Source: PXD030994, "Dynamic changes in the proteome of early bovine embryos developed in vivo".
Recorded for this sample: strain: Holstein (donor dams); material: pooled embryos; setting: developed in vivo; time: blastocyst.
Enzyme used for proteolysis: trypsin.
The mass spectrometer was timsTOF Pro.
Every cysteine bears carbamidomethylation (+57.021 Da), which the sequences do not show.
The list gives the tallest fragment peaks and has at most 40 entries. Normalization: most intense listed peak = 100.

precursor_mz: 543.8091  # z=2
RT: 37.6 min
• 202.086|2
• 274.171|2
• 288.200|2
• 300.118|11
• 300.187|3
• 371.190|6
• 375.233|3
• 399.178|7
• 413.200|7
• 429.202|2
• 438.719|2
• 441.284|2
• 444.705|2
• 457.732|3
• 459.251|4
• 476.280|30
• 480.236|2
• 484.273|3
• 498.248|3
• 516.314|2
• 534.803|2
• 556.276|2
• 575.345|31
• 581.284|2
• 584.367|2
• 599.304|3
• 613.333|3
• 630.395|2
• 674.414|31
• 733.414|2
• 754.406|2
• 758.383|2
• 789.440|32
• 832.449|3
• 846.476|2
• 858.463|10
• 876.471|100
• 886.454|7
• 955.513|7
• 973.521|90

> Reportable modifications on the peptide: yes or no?
None to report.

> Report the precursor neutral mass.
The m/z less the proton mass (1.00728), all multiplied by 2, is 1085.604 Da.

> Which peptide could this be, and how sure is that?
LPSDVVTTVR
Posterior probability: 0.99
Also possible: none

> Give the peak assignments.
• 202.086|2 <n/a>
• 274.171|2 <n/a>
• 288.200|2 <n/a>
• 300.118|11 <internal-PSD>
• 300.187|3 <internal-VVT>
• 371.190|6 <n/a>
• 375.233|3 <y_3>
• 399.178|7 <n/a>
• 413.200|7 <b_4>
• 429.202|2 <n/a>
• 438.719|2 <n/a>
• 441.284|2 <n/a>
• 444.705|2 <n/a>
• 457.732|3 <n/a>
• 459.251|4 <y_4-NH3>
• 476.280|30 <y_4>
• 480.236|2 <n/a>
• 484.273|3 <n/a>
• 498.248|3 <internal-PSDVV>
• 516.314|2 <n/a>
• 534.803|2 <parent-H2O++>
• 556.276|2 <n/a>
• 575.345|31 <y_5>
• 581.284|2 <n/a>
• 584.367|2 <n/a>
• 599.304|3 <n/a>
• 613.333|3 <n/a>
• 630.395|2 <n/a>
• 674.414|31 <y_6>
• 733.414|2 <n/a>
• 754.406|2 <n/a>
• 758.383|2 <n/a>
• 789.440|32 <y_7>
• 832.449|3 <n/a>
• 846.476|2 <n/a>
• 858.463|10 <y_8-H2O>
• 876.471|100 <y_8>
• 886.454|7 <n/a>
• 955.513|7 <y_9-H2O>
• 973.521|90 <y_9>